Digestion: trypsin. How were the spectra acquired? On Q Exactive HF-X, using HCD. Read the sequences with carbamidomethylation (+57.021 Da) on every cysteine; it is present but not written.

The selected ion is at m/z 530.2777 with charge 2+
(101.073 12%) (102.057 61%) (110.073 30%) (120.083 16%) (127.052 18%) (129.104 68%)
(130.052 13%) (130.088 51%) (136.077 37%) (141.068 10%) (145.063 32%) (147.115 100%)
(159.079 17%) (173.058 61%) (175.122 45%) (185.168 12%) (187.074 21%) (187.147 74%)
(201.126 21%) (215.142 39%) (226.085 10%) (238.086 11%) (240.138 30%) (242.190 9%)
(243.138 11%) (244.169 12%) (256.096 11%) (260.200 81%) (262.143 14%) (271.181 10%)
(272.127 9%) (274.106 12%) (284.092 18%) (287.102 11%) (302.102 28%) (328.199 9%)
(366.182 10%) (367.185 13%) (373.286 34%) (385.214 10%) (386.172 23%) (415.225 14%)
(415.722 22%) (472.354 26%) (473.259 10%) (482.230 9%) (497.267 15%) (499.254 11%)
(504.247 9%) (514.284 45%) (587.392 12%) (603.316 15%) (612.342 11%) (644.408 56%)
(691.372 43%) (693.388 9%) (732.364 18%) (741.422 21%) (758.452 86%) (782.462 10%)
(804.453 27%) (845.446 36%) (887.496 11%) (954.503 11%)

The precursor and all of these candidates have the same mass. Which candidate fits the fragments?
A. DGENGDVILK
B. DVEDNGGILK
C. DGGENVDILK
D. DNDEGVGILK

It's A: DGENGDVILK. Ion matches (b and y): 9 for A, 5 for B, 5 for C and 3 for D.

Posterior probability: 0.99
Peak labels:
y1: 147.115
y7: 758.452
y2: 260.200
y1-H2O: 129.104
b2: 173.058
imm E: 102.057
y6: 644.408
y1-NH3: 130.088
y3: 373.286
a2: 145.063
b3: 302.102
y4: 472.354
int NGDV: 386.172
y7-NH3: 741.422
b3-H2O: 284.092
a3: 274.106
y8: 887.496
int NGD: 287.102
int GDVI: 385.214
y2-H2O: 242.190
int GDV: 272.127